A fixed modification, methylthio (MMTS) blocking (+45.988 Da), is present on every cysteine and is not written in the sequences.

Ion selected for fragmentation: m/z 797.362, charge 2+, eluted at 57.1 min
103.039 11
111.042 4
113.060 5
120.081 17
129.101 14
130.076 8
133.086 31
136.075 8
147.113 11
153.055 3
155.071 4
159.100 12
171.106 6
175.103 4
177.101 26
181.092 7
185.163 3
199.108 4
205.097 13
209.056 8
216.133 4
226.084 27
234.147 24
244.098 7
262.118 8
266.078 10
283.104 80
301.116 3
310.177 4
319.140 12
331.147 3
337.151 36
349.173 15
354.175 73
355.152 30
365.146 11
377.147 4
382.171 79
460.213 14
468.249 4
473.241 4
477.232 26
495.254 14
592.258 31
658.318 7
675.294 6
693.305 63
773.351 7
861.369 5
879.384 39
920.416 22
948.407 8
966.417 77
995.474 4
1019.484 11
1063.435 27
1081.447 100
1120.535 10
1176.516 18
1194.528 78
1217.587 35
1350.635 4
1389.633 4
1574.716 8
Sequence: GFGDPTVFDNAYYK (99%)
Matched intensity: 16% | Cleavages seen: 11 of 13 | Measured neutral mass: 1592.709 Da | Residues whose order the peaks leave open: G1-F2, N10-A11
Peak annotations: y10 1217.59, a2 177.10, y7 920.42, immonium F 120.08, y1-H2O 129.10, b2 205.10, y8 1019.48, y1 147.11, y9 1120.54, immonium Y 136.08, b3 262.12, y6 773.35, y5 658.32, y3 473.24, b4 377.15, y12 1389.63, y2 310.18

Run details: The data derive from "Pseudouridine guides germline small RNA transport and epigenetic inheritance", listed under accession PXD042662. In terms of species, the sample is from Arabidopsis thaliana. Sample details: extract: anti-GFP immunoprecipitation. The peptides come from proteins digested with trypsin. The instrument in this experiment was Orbitrap Exploris 480.